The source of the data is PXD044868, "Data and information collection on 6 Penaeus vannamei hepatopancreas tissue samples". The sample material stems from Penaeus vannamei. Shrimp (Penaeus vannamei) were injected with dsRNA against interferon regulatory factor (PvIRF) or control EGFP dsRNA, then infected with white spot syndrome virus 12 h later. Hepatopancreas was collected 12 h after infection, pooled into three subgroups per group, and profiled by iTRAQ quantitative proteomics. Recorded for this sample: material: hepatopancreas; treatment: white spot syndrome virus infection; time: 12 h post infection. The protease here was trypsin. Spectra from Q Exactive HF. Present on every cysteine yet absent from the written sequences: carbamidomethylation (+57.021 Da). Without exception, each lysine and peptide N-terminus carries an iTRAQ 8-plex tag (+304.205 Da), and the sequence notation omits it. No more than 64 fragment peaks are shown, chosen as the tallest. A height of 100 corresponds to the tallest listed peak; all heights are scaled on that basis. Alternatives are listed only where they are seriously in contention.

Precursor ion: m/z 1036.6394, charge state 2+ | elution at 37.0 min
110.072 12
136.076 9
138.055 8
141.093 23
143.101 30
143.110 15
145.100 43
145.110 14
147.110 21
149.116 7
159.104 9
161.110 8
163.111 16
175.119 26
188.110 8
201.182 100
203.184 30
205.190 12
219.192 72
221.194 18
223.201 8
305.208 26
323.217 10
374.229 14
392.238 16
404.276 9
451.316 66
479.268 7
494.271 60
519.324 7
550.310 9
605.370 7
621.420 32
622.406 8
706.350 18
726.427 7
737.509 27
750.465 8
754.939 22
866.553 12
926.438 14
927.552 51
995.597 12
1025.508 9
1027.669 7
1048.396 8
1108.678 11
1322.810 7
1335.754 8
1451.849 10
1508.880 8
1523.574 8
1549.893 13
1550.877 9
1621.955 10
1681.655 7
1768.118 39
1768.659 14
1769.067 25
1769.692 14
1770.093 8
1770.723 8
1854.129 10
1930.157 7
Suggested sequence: KEELTLEGIK
Confidence: 99%
PTMs: only the fixed ones; Formula: C72[13C]21H162N21[15N]3O27; Mass error: -0.7 ppm; Matched intensity: 21%; Bonds covered: 9 of 9; Observed mass: 2071.264 Da; Order taken from the database: none
Assigned peaks:
y1 451.316
b5^2 605.370
y3 621.420
b7^2 726.427
b1 737.509
y4 750.465
b8^2 754.939
b2 866.553
b3 995.597
b4 1108.678
b6 1322.810
y9 1335.754
b7 1451.849
b8 1508.880
b9 1621.955